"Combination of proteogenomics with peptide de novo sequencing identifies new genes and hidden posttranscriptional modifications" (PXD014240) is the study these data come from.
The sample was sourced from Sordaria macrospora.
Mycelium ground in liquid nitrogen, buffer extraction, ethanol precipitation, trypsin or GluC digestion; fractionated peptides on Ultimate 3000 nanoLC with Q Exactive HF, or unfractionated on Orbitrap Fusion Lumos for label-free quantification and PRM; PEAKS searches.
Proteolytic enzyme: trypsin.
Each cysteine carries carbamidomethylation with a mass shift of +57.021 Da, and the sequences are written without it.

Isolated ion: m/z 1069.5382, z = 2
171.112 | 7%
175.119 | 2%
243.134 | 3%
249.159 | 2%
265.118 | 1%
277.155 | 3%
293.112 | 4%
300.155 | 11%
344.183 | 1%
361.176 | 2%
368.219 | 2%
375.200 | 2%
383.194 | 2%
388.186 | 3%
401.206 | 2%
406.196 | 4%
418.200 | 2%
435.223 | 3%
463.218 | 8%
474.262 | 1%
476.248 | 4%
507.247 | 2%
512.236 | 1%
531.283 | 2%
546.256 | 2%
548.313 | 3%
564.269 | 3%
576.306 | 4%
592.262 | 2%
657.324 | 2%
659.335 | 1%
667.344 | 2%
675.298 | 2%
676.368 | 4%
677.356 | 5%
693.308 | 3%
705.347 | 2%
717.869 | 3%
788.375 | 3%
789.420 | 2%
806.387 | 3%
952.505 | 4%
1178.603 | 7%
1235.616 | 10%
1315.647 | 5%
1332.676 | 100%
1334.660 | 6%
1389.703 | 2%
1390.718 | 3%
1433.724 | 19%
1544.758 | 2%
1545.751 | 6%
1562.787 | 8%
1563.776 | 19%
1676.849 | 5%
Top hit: GIEYLETPGPEYLSLTAER 0.99
Modifications: none
Calculated mass: 2137.0579 Da
Share of listed intensity explained: 76%
Cleavages seen: 13 of 18
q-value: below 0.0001
Source protein: FAD dependent oxidoreductase domain-containing protein (SMACR_02862, A0A8S8ZS38)
Residues: 121-139
Species: Sordaria macrospora
Residues whose order the peaks leave open: G1-I2, P10-E11, Y12-L13, S14-L15, A17-E18
Fragment ions:
1332.676,y12
1433.724,y13
300.155,b3
1235.616,y11
463.218,b4
1562.787,y14
171.112,b2
1178.603,y10
1545.751,y14-NH3
1315.647,y12-NH3
406.196,int IEY
952.505,y8
676.368,y6
476.248,y4
576.306,b5
293.112,int EY
243.134,int IE
788.375,b7-H2O
388.186,int IEY-H2O
435.223,a4
277.155,int YL
806.387,b7
1544.758,y14-H2O
705.347,b6
249.159,int YL-CO
375.200,y3
657.324,int PGPEYL
175.119,y1
507.247,int YLET
344.183,int LET
265.118,int EY-CO
659.335,y6-NH3